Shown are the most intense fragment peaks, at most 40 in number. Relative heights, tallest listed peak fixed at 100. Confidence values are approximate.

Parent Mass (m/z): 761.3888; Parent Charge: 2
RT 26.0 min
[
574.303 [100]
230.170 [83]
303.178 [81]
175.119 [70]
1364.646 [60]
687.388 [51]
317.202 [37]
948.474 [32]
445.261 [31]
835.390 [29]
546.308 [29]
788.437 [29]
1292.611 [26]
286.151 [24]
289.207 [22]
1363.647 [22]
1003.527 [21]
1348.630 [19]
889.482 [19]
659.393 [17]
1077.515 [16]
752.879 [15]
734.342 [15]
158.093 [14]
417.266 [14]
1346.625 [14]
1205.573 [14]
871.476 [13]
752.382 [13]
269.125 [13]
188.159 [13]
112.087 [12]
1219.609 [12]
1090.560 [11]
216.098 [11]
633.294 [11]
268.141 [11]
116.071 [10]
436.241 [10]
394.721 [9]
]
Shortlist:
* (tmt)-SQEITTNSEQR (prob. 99%)
Mods: a TMT 6/10/11-plex tag on the N-terminus
Precursor mass error: -0.2 ppm
Matched intensity: 80%
Bond coverage: 10 of 10
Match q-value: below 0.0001
Source protein: Cell division control protein 6 homolog (CDC6, Q99741)
Protein's organism: Homo sapiens
Neutral mass: 1520.763 Da
Peak labels: 112.087 = Imm-R-NH3 | 158.093 = y1-NH3 | 175.119 = y1 | 216.098 = internal TN | 230.170 = tag ion | 286.151 = y2-NH3 | 289.207 = a1 | 303.178 = y2 | 317.202 = b1 | 417.266 = a2 | 445.261 = b2 | 546.308 = a3 | 574.303 = b3 | 633.294 = y5 | 659.393 = a4 | 687.388 = b4 | 734.342 = y6 | 752.382 = parent-H2O²⁺ | 752.879 = parent-NH3²⁺ | 788.437 = b5 | 835.390 = y7 | 871.476 = b6-H2O | 889.482 = b6 | 948.474 = y8 | 1003.527 = b7 | 1077.515 = y9 | 1090.560 = b8 | 1205.573 = y10 | 1219.609 = b9

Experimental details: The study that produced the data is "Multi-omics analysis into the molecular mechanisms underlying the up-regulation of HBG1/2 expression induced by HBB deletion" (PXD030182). The sample was sourced from Homo sapiens. Conditions of this sample: strain: HUDEP2; material: cells; mixed conditions: wild type and HBB knockout. Enzyme: trypsin. How were the spectra acquired? On LTQ Orbitrap, using HCD.